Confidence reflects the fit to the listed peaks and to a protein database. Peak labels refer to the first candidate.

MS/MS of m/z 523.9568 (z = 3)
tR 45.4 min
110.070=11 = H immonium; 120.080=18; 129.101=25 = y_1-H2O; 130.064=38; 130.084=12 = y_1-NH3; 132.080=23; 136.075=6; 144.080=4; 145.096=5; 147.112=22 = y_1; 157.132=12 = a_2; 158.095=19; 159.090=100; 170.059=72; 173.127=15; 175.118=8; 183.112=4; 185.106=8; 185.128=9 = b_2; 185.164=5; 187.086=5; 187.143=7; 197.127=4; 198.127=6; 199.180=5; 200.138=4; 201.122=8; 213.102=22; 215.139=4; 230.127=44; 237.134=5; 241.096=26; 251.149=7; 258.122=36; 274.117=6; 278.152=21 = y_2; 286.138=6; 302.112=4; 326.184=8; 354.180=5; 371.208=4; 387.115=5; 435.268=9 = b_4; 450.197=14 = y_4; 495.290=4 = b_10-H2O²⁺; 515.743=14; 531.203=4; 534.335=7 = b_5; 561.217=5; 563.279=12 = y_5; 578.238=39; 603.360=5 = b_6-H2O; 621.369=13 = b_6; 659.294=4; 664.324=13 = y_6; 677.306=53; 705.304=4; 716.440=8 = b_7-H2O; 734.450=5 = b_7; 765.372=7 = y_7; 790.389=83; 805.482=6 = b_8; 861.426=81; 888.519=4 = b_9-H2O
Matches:
- AIIHVSLATTLGDMK (near certain, 99%)
PTMs: none
Chemical formula: C69H120N18O21S
Monoisotopic mass: 1568.8596 Da
Error: -7.0 ppm
Explained intensity: 21%
Cleavages seen: 11 of 14
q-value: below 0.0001
Protein match: Tonsoku-like protein (TONSL, Q96HA7)
Organism: Homo sapiens
Observed mass: 1568.849 Da
Residues whose order the peaks leave open: A1-I2, I3-H4, G12-D13

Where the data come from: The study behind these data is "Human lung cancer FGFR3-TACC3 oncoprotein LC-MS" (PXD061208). The material is from Homo sapiens. Sample conditions: strain: A549; material: cell lysate immunoprecipitate; extract: anti-FLAG immunoprecipitation. Digestion was done with trypsin. Run on Orbitrap Exploris 480, fragmented with HCD.